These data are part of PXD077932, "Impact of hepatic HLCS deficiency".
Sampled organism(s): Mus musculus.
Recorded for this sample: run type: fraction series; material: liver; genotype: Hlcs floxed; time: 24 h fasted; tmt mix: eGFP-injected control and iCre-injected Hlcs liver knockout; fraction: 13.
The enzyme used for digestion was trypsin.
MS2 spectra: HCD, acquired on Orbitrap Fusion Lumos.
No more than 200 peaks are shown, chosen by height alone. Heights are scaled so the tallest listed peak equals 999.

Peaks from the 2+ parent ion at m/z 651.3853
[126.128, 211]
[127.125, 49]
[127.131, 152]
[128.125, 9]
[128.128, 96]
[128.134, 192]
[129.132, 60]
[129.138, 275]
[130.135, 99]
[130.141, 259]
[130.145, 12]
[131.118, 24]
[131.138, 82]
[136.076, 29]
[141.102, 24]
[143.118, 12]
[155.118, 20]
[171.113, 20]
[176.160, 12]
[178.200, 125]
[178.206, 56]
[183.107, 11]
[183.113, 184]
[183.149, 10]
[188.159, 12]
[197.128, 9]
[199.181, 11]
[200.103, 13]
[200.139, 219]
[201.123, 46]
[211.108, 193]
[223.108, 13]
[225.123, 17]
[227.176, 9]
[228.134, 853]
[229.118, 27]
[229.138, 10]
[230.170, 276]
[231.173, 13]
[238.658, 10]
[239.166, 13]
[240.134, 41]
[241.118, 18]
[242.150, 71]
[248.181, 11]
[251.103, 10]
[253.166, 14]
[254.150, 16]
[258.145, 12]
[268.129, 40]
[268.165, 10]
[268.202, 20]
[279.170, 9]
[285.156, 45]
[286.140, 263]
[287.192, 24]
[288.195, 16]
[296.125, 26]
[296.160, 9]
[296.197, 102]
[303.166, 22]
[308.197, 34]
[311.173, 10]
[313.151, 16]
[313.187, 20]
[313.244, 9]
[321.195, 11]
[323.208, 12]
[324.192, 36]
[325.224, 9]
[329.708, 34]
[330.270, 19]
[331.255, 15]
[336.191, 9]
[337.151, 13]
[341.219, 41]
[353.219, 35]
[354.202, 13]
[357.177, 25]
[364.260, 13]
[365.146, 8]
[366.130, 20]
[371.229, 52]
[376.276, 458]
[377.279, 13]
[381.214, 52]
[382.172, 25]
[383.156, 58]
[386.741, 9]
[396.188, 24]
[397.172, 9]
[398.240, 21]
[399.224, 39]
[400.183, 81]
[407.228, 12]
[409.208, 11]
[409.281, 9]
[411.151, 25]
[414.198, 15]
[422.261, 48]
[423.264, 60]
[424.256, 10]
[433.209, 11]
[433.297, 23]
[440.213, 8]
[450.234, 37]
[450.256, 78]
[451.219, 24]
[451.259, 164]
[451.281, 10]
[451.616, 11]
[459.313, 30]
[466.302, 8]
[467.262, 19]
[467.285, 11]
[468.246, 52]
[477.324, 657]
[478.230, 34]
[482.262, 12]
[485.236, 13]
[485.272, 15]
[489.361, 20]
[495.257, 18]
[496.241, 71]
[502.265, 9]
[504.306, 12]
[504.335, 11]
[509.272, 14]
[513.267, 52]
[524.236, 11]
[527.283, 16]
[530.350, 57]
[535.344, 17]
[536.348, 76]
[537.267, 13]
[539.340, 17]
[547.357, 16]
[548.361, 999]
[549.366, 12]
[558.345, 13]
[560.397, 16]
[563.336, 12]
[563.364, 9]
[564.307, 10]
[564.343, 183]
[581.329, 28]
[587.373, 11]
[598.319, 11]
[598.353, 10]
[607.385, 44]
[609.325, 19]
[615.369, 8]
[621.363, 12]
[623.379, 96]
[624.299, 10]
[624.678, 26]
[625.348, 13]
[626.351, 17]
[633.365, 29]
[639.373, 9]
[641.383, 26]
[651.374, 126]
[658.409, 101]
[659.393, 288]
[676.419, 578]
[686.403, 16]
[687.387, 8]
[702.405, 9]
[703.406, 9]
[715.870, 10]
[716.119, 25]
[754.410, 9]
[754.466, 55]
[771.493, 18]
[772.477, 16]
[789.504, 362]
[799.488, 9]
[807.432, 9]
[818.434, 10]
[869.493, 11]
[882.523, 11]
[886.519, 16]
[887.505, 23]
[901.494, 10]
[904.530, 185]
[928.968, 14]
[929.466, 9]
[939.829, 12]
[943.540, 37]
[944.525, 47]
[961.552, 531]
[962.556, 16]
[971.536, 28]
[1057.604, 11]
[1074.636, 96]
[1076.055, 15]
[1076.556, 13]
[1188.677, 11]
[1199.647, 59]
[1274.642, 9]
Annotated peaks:
376.276  y1 +K(tmt)
477.324  y2 +T
548.361  y3 +A
676.419  y4 +Q
789.504  y5 +L
904.530  y6 +D
961.552  y7 +G
1074.636  y8 +I
1188.677  y9 +N
228.134  b2 +LN
341.219  b3 +I
398.240  b4 +G
513.267  b5 +D
626.351  b6 +L
754.410  b7 +Q
459.313  y2-H2O
530.350  y3-H2O
658.409  y4-H2O
659.393  y4-NH3
771.493  y5-H2O
772.477  y5-NH3
386.741  y5-NH3²⁺
886.519  y6-H2O
887.505  y6-NH3
943.540  y7-H2O
944.525  y7-NH3
1057.604  y8-NH3
211.108  b2-NH3
323.208  b3-H2O
324.192  b3-NH3
381.214  b4-NH3
495.257  b5-H2O
496.241  b5-NH3
609.325  b6-NH3
807.432  b8-H2O
200.139  a2
485.272  a5
598.353  a6
143.118  internal-IG-CO
171.113  internal-IG
200.103  internal-QA
201.123  internal-DL-CO
229.118  internal-DL
242.150  internal-LQ
285.156  internal-NIG
286.140  internal-IGD
313.187  internal-LQA
357.177  internal-DLQ
399.224  internal-IGDL
400.183  internal-NIGD
414.198  internal-GDLQ
230.170  tag ion
126.128  reporter
127.125  reporter
127.131  reporter
128.125  reporter
128.128  reporter
128.134  reporter
129.132  reporter
129.138  reporter
130.135  reporter
130.141  reporter
130.145  reporter
131.138  reporter
229.138  b2 13C
231.173  tag ion 13C
377.279  y1 13C
549.366  y3 13C
962.556  y7 13C
Matches:
#1 LNIGDLQATK(tmt) [high]
PTMs: a TMT 6/10/11-plex tag on K10
Calculated mass: 1300.7554 Da
Precursor error: +0.5 ppm
Cleavages seen: 9 of 9
Protein match: 26S proteasome non-ATPase regulatory subunit 13 (Psmd13, Q9WVJ2)
Species: Mus musculus
Neutral mass: 1300.756 Da